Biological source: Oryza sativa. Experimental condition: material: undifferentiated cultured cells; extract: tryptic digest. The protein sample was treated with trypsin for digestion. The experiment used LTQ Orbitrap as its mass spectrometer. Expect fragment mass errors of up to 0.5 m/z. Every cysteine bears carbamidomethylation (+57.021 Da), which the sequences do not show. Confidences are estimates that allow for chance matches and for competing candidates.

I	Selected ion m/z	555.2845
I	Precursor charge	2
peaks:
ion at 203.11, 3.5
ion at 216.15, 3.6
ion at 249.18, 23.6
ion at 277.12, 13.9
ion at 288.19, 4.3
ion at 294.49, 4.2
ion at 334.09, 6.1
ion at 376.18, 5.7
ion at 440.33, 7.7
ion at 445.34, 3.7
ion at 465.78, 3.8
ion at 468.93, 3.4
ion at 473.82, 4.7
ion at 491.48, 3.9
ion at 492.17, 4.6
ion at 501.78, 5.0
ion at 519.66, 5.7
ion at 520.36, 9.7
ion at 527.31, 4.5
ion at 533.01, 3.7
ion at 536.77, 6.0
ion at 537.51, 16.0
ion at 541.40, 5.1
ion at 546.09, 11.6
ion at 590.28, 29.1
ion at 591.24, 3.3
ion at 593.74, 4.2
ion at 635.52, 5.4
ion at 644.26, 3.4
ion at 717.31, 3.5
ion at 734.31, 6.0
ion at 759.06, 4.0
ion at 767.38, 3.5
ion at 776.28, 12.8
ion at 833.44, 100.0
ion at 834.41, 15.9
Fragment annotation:
m/z 249.18: a2
m/z 277.12: b2
m/z 334.09: b3
m/z 376.18: y3
m/z 473.82: y8++
m/z 520.36: b4
m/z 546.09: p-H2O++
m/z 590.28: y5
m/z 591.24: y5 iso1
m/z 734.31: b6
m/z 776.28: y6
m/z 833.44: y7
m/z 834.41: y7 iso1
Rank 1: YLGWTLNDK (secure)
Calculated mass: 1108.5553 Da; Matched intensity: 68%; Bonds covered: 5 of 8; Precursor neutral mass: 1108.554 Da; Order not fixed by the main ion series: T5-L6, N7-K9